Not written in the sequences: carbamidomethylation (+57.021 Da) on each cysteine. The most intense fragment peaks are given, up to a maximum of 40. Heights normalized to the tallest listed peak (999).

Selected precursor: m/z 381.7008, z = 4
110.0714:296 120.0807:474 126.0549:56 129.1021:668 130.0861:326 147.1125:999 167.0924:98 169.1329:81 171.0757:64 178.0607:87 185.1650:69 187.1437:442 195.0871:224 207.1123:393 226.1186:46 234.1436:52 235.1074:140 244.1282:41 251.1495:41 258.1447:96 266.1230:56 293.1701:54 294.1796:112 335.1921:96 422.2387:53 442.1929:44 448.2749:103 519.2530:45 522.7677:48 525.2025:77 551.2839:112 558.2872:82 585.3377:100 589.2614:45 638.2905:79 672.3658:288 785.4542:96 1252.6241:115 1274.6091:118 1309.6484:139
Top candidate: TIGHAGSDISHLTSK
Confidence: almost certain
Chemical formula: C64H106N20O23; Precursor mass error: +0.1 ppm; Bonds covered: 11 of 14; Measured neutral mass: 1522.774 Da
Matched peaks:
y1: 147.1125
y2: 234.1436
y3: 335.1921
y4: 448.2749
y5: 585.3377
y5 2+: 293.1701
y6: 672.3658
y7: 785.4542
y10 2+: 522.7677
y11 2+: 558.2872
y12: 1252.6241
y13: 1309.6484
y1-H2O: 129.1021
y1-NH3: 130.0861
a2: 187.1437
int GH-CO: 167.0924
int GH: 195.0871
int HL: 251.1495
int GHA: 266.1230
immonium H: 110.0714

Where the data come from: Species: Flavobacterium johnsoniae. Experimental condition: strain: CJ1827 (streptomycin-resistant derivative of ATCC 17061); material: cell lysate; medium: Casitone Yeast Extract (CYE); extract: anti-GFP co-immunoprecipitation after DSSO cross-linking. enzyme=trypsin. Mass spectrometer used: Q Exactive Plus. Multiply charged fragments may be listed at their singly charged m/z, since the data were charge-deconvoluted.